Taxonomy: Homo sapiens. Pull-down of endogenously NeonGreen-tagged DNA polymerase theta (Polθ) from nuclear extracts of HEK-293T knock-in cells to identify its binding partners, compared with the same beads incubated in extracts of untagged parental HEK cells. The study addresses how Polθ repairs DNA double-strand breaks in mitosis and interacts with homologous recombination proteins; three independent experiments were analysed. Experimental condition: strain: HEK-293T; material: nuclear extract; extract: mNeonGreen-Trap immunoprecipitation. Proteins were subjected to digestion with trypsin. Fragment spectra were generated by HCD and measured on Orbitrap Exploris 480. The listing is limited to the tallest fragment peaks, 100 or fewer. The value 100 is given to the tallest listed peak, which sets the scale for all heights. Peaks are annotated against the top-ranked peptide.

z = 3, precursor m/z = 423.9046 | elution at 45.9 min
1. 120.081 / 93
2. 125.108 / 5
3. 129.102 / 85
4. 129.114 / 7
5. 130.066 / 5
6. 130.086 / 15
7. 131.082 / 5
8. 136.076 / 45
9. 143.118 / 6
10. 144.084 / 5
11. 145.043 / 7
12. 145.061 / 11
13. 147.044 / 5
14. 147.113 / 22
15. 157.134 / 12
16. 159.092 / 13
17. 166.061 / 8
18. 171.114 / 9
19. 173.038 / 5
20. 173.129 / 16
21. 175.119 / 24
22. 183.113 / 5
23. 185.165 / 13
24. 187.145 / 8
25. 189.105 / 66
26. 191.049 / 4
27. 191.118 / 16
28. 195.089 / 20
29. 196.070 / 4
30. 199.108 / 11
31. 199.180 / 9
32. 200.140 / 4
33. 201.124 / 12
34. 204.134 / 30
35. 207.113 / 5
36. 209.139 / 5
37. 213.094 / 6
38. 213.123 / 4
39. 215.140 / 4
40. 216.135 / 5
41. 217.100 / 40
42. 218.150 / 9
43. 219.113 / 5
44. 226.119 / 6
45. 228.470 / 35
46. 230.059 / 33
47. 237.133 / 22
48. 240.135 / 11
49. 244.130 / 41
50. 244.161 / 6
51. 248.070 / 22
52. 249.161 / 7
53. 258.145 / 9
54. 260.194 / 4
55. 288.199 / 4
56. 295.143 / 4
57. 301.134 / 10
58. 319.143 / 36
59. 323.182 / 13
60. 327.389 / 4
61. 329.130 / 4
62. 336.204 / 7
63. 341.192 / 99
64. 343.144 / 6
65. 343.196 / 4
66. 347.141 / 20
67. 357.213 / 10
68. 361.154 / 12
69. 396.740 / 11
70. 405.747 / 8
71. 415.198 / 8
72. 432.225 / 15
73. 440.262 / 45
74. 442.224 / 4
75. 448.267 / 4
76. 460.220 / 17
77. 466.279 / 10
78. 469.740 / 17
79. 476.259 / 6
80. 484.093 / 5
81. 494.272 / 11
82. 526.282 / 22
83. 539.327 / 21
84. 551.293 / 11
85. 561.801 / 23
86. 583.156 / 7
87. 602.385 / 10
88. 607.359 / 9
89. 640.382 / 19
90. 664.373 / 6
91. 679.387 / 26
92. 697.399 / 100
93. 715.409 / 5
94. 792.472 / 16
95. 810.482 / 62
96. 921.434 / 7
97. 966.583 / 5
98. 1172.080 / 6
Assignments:
y1 +K	147.113
y2 +G	204.134
y3 +H	341.192
y4 +V	440.262
y5 +V	539.327
y6 +T	640.382
y7 +G	697.399
y8 +L	810.482
y8++	405.747
y10 +GV	966.583
b2 +LC	217.100
b4 +SG	361.154
b5 +V	460.220
y1-H2O	129.102
y1-NH3	130.086
y3-H2O	323.182
y7-H2O	679.387
y8-H2O	792.472
y8-H2O++	396.740
b4-H2O	343.144
a2	189.105
a5	432.225
SGV-H2O internal	226.119
CSG-H2O internal	230.059
GTV-H2O internal	240.135
SGV internal	244.130
CSG internal	248.070
GTV internal	258.145
VVH internal	336.204
CSGV internal	347.141
SGVL internal	357.213
First choice: LCSGVLGTVVHGK (very strong, 99%)
Modifications: none | Formula: C55H96N16O16S | Calculated mass: 1268.6911 Da | Mass error: +0.7 ppm | Bonds covered: 11 of 12 | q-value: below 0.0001 | Protein: Mitochondrial carrier homolog 2 (MTCH2, Q9Y6C9) | Organism: Homo sapiens | Precursor neutral mass: 1268.692 Da